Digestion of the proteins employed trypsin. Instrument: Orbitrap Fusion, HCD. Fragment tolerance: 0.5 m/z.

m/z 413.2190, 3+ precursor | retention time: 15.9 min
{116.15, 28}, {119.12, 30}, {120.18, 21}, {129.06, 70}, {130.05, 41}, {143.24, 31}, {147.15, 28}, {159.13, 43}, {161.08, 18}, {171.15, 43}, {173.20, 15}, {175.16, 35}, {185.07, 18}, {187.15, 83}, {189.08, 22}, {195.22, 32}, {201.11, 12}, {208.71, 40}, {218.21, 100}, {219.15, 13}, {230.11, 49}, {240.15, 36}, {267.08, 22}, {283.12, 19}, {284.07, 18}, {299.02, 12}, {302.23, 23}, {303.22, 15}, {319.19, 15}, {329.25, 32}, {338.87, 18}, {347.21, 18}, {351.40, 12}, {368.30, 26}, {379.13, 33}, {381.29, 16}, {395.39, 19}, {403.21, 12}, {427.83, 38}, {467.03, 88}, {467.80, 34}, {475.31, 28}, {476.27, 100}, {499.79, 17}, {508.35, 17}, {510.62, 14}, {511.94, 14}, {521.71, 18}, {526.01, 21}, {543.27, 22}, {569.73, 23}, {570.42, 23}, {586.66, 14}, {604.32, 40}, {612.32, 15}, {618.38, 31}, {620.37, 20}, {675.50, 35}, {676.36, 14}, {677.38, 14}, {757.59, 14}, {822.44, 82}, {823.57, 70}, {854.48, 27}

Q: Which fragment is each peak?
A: 147.15 y1; 159.13 a2; 187.15 b2; 218.21 y2; 347.21 y3; 475.31 y4; 569.73 y10++; 604.32 y5; 675.50 y6; 676.36 y6 M+1; 822.44 y7

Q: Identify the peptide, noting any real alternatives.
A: VSTQFAEKEAK
Estimated confidence: 99%

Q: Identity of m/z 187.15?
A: The signal at m/z 187.15 is annotated b2: the first 2 residues (VS), charge 1+.

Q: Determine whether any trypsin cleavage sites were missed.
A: 1, C-terminal to K8.

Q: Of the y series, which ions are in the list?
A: y1, y2, y3, y4, y5, y6, y7 and y10.

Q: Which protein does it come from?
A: Uncharacterized protein (TK0001_5286, A0A2N9AX07), residues 58 to 68; number of other genes with the same peptide: 2.